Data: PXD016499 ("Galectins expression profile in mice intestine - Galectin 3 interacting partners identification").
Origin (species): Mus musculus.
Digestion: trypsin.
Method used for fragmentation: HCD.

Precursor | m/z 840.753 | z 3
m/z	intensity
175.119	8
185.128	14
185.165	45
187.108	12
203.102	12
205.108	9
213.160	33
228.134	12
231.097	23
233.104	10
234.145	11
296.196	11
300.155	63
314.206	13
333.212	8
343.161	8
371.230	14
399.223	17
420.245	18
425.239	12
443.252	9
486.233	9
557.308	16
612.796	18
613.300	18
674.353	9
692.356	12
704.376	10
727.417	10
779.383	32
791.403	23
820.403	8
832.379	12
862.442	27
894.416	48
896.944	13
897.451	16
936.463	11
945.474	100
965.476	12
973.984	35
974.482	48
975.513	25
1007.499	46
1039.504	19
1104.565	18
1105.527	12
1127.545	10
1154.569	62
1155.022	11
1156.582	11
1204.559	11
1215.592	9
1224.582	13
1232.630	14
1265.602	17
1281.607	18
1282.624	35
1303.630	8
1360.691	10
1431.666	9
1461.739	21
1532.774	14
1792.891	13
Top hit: VLTEMGPPYATQQELASFHSVSK
P(correct): 99%
PTMs: none; Calculated mass: 2519.2366 Da; Matched intensity: 60%; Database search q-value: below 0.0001; Protein: Alanine aminotransferase 1 (Gpt, Q8QZR5); Position in protein: 292-314; Observed mass: 2519.237 Da
Peak labels:
  234.145 y2
  333.212 y3
  420.245 y4
  557.308 y5
  704.376 y6
  791.403 y7
  862.442 y8
  975.513 y9
  1104.565 y10
  1232.630 y11
  1360.691 y12
  1461.739 y13
  1532.774 y14
  1792.891 y16
  896.944 y16++
  945.474 y17++
  973.984 y18++
  1039.504 y19++
  1154.569 y21++
  213.160 b2
  314.206 b3
  443.252 b4
  1215.592 y11-NH3
  936.463 y17-H2O++
  965.476 y18-NH3++
  296.196 b3-H2O
  425.239 b4-H2O
  613.300 b6-H2O
  185.165 a2
  185.128 internal LA
  187.108 internal SV
  203.102 internal TE-CO
  231.097 internal TE
  897.451 y16++ isotope
  974.482 y18++ isotope